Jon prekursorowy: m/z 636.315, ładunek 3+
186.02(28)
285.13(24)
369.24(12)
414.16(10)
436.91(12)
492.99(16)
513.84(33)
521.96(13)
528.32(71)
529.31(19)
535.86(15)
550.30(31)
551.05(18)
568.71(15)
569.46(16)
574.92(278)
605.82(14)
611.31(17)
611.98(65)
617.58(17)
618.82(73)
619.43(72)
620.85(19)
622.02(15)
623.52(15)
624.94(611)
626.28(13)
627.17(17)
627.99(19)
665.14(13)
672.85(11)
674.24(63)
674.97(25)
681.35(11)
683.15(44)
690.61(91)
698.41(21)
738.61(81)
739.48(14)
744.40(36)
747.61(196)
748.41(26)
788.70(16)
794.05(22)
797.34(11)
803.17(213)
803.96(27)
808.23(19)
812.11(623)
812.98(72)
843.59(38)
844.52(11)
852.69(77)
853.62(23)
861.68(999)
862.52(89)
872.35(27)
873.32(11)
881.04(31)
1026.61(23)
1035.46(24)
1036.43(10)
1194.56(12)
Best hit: GQVEEQHGGIKTDSFFK
P(correct): 99%
PTMs: none; Share of listed intensity explained: 63%; Bond coverage: 10 of 16; Order not shown by the fragments: G1-Q2, G8-I10, T12-D13, S14-F16
What each peak is:
186.02(28) "b(2)"
285.13(24) "b(3)"
369.24(12) "?"
414.16(10) "?"
436.91(12) "?"
492.99(16) "?"
513.84(33) "?"
521.96(13) "?"
528.32(71) "y(4)"
529.31(19) "y(4) iso1"
535.86(15) "?"
550.30(31) "y(10)²⁺"
551.05(18) "?"
568.71(15) "?"
569.46(16) "?"
574.92(278) "y(15)³⁺"
605.82(14) "?"
611.31(17) "?"
611.98(65) "?"
617.58(17) "?"
618.82(73) "y(11)²⁺"
619.43(72) "?"
620.85(19) "?"
622.02(15) "?"
623.52(15) "?"
624.94(611) "?"
626.28(13) "?"
627.17(17) "?"
627.99(19) "?"
665.14(13) "?"
672.85(11) "?"
674.24(63) "?"
674.97(25) "?"
681.35(11) "?"
683.15(44) "y(12)²⁺"
690.61(91) "b(13)²⁺"
698.41(21) "?"
738.61(81) "y(13)-H2O²⁺"
739.48(14) "?"
744.40(36) "y(6)"
747.61(196) "y(13)²⁺"
748.41(26) "?"
788.70(16) "?"
794.05(22) "?"
797.34(11) "?"
803.17(213) "y(14)-H2O²⁺"
803.96(27) "?"
808.23(19) "?"
812.11(623) "y(14)²⁺"
812.98(72) "?"
843.59(38) "?"
844.52(11) "?"
852.69(77) "?"
853.62(23) "?"
861.68(999) "y(15)²⁺"
862.52(89) "?"
872.35(27) "y(7)"
873.32(11) "y(7) iso1"
881.04(31) "b(16)²⁺"
1026.61(23) "?"
1035.46(24) "b(10)"
1036.43(10) "b(10) iso1"
1194.56(12) "?"

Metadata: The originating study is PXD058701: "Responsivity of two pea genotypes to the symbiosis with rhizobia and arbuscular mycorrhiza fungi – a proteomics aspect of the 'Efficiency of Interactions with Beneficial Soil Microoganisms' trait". Source organism: Lathyrus oleraceus. Conditions of this sample: strain: k-3358 (low responsive); material: root; treatment: non-inoculated control; time: 4 weeks growth; medium: non-sterile soil. The digestion used trypsin. The mass spectrometer used was LTQ Orbitrap, with CID as the fragmentation method. Expect fragment mass errors of up to 0.5 m/z.